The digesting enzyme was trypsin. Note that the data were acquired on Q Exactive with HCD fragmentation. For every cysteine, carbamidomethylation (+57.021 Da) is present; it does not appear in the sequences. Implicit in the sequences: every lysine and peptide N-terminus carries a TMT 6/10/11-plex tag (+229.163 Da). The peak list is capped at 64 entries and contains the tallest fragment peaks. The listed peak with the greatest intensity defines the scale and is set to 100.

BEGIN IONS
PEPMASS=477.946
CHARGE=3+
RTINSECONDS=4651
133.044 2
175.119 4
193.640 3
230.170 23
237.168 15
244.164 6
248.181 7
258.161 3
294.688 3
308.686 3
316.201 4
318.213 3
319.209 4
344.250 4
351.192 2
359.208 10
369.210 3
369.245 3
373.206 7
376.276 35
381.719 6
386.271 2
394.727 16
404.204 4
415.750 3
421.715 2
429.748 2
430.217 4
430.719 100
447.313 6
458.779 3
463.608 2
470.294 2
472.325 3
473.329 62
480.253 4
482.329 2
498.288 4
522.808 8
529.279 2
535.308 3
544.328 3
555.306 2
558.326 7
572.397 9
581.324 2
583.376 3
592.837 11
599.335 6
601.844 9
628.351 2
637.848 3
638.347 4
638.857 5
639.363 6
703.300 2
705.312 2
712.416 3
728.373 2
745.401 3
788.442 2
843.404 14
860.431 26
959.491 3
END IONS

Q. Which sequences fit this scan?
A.
  RETEDVPK: very high

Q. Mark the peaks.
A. 376.276 = y1, 473.329 = y2, 237.168 = y2^2, 572.397 = y3, 386.271 = b1, 193.640 = b1^2, 258.161 = b2^2, 308.686 = b3^2, 745.401 = b4, 373.206 = b4^2, 860.431 = b5, 430.719 = b5^2, 959.491 = b6, 480.253 = b6^2, 498.288 = b2-17, 599.335 = b3-17, 728.373 = b4-17, 843.404 = b5-17, 421.715 = b5-18^2, 230.170 = intact tag

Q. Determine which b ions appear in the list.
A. b1, b2, b3, b4, b5 and b6.

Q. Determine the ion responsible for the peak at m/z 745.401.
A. You are looking at b4 at m/z 745.401, which corresponds to the first 4 residues (RETE), charge 1+.

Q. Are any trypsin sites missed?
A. The peptide has 1, after R1.